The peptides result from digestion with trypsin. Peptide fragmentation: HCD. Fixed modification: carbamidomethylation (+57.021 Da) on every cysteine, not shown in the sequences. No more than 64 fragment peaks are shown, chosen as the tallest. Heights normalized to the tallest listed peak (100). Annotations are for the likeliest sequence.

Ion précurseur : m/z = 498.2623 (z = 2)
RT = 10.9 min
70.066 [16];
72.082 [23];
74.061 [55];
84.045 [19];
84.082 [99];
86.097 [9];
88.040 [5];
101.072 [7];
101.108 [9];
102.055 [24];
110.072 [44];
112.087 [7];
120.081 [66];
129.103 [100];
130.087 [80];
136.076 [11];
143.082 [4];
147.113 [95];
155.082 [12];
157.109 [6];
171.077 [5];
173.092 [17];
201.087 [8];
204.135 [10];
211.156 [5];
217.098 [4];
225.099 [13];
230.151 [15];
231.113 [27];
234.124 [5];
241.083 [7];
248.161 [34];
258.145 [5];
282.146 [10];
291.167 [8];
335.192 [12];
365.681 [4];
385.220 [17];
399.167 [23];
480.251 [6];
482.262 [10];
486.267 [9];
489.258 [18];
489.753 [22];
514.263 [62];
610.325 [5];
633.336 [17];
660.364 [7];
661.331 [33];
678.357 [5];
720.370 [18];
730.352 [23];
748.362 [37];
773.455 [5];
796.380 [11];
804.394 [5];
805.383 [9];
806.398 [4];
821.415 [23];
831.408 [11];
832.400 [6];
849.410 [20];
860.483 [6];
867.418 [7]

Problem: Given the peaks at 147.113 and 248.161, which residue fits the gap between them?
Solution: Gap 101.048: threonine (T), residue mass 101.048.

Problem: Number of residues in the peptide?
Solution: Residue count: 8.

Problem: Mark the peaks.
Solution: 129.10 [y_1-18], 84.08 [K-17 immonium], 147.11 [y_1], 130.09 [y_1-17], 120.08 [F immonium], 514.26 [b_4], 74.06 [T immonium], 748.36 [b_6], 248.16 [y_2], 661.33 [b_5], 102.06 [E immonium], 730.35 [b_6-18], 821.42 [a_7], 72.08 [V immonium], 489.75 [p-17^2+], 849.41 [b_7], 84.05 [E-18 immonium], 720.37 [a_6], 489.26 [p-18^2+], 633.34 [a_5], 385.22 [b_3], 230.15 [y_2-18], 335.19 [y_3], 831.41 [b_7-18], 482.26 [y_4], 486.27 [a_4], 101.11 [K immonium], 112.09 [R-17 immonium], 365.68 [b_6-18^2+]

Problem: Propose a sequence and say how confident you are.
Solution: RVEEFSTK
Probability correct: 99%

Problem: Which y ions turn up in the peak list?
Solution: y1, y2, y3 and y4.

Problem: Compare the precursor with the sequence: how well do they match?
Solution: m/z (calc) = 498.2615; error = +1.7 ppm.

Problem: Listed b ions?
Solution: b3, b4, b5, b6 and b7.

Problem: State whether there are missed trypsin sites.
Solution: Missed after R1; count 1.